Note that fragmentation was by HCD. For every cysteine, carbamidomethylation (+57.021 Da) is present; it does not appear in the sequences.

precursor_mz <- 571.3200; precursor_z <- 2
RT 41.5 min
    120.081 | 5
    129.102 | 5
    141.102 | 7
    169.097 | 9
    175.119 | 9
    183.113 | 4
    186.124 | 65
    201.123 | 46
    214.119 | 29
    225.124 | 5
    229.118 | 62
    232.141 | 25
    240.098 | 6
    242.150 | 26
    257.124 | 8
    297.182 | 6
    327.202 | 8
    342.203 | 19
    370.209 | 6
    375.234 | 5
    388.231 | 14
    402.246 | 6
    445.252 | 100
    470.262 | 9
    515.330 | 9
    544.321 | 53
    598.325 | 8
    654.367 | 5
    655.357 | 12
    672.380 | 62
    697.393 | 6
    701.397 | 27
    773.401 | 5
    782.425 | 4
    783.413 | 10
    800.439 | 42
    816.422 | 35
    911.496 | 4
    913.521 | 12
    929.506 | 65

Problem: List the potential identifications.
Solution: DLLQQVGGVGR
Reliability: 99%

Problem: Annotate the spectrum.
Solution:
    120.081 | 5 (unassigned)
    129.102 | 5 (unassigned)
    141.102 | 7 (unassigned)
    169.097 | 9 (unassigned)
    175.119 | 9 (y1)
    183.113 | 4 (unassigned)
    186.124 | 65 (unassigned)
    201.123 | 46 (a2)
    214.119 | 29 (internal-VGG)
    225.124 | 5 (unassigned)
    229.118 | 62 (b2)
    232.141 | 25 (y2)
    240.098 | 6 (unassigned)
    242.150 | 26 (internal-LQ)
    257.124 | 8 (internal-QQ)
    297.182 | 6 (unassigned)
    327.202 | 8 (unassigned)
    342.203 | 19 (b3)
    370.209 | 6 (internal-LQQ)
    375.234 | 5 (unassigned)
    388.231 | 14 (y4)
    402.246 | 6 (unassigned)
    445.252 | 100 (y5)
    470.262 | 9 (b4)
    515.330 | 9 (unassigned)
    544.321 | 53 (y6)
    598.325 | 8 (b5)
    654.367 | 5 (unassigned)
    655.357 | 12 (y7-NH3)
    672.380 | 62 (y7)
    697.393 | 6 (b6)
    701.397 | 27 (unassigned)
    773.401 | 5 (unassigned)
    782.425 | 4 (unassigned)
    783.413 | 10 (y8-NH3)
    800.439 | 42 (y8)
    816.422 | 35 (unassigned)
    911.496 | 4 (unassigned)
    913.521 | 12 (y9)
    929.506 | 65 (unassigned)

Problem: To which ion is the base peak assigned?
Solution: Ion y5 is the peak at m/z 445.252: the last 5 residues (GGVGR), charge 1+.

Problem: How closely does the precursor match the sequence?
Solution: The computed m/z is 571.3198; the error is therefore +0.3 ppm.

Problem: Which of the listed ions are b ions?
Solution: b2, b3, b4, b5 and b6.